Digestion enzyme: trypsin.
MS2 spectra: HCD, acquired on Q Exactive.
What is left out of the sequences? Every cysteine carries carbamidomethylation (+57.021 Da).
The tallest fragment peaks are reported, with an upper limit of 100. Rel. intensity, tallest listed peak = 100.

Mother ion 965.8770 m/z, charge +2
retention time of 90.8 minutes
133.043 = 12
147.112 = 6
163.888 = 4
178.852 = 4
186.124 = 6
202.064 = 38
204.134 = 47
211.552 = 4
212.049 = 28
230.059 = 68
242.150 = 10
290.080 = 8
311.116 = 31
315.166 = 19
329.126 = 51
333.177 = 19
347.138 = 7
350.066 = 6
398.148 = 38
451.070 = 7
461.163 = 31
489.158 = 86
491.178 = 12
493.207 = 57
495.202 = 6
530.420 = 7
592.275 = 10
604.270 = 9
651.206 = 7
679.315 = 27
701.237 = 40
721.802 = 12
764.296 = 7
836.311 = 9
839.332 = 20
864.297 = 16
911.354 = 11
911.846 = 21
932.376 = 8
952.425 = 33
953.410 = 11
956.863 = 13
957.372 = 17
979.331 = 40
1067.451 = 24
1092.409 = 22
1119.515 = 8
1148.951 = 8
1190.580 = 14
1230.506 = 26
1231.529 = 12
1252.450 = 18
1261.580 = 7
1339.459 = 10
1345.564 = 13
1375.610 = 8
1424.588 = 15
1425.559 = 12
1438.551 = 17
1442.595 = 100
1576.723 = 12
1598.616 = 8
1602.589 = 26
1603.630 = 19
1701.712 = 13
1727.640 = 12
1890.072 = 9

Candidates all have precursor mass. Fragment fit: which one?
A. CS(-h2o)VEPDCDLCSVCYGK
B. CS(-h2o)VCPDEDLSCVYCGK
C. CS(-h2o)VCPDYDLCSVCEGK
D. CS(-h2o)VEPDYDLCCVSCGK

C.

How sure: very likely
Interpreted peaks: 133.04 -> a1, 147.11 -> y1, 186.12 -> y2-H2O, 202.06 -> a2, 204.13 -> y2, 212.05 -> b2-H2O, 230.06 -> b2, 290.08 -> int(CE), 311.12 -> b3-H2O, 315.17 -> y3-H2O, 329.13 -> b3, 333.18 -> y3, 347.14 -> int(CSV), 461.16 -> a4, 489.16 -> b4, 491.18 -> int(PDYD), 493.21 -> y4, 592.28 -> y5, 679.32 -> y6, 701.24 -> b6, 721.80 -> y12²⁺, 764.30 -> int(PDYDLC), 836.31 -> a7, 839.33 -> y7, 864.30 -> b7, 952.43 -> y8, 956.86 -> p-H2O²⁺, 957.37 -> p-NH3²⁺, 979.33 -> b8, 1067.45 -> y9, 1092.41 -> b9, 1230.51 -> y10, 1252.45 -> b10, 1339.46 -> b11, 1345.56 -> y11, 1424.59 -> y12-H2O, 1425.56 -> y12-NH3, 1438.55 -> b12, 1442.60 -> y12, 1701.71 -> y14, 1727.64 -> b14